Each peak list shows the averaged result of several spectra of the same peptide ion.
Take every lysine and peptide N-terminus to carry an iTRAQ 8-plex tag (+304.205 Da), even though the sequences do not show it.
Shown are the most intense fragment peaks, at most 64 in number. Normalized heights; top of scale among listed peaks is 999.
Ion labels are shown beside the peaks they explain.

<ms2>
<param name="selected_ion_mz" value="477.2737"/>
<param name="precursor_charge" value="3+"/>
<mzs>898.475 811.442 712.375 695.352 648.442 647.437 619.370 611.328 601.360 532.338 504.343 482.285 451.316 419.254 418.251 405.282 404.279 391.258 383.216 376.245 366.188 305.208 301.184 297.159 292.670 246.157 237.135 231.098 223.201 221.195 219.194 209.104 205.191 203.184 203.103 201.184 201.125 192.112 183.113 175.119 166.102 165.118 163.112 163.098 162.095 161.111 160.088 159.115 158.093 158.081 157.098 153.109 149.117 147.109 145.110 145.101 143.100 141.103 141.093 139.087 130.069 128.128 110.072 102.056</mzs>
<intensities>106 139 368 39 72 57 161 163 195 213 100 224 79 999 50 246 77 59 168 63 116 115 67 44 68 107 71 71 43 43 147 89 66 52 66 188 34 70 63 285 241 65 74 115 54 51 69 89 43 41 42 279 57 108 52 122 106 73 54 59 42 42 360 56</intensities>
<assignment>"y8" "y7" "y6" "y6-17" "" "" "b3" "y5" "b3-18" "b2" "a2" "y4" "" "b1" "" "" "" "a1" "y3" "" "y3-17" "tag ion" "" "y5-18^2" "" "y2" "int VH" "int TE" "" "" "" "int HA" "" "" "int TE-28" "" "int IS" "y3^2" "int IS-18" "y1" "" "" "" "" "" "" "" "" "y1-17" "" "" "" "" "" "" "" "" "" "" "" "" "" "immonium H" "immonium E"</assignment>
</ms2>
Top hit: NISVTEVHAR
How sure: 0.99
Could also be: none in contention
Modifications: only the fixed ones
Molecular formula: C54[13C]7H104N19[15N]O19
Calculated mass: 1428.7992 Da
Intensity explained: 59%
Bonds covered: 9 of 9
Organism: Escherichia coli
Residues the ladder does not order: none

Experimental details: The sample was taken from Escherichia coli. Which fragmentation method? HCD.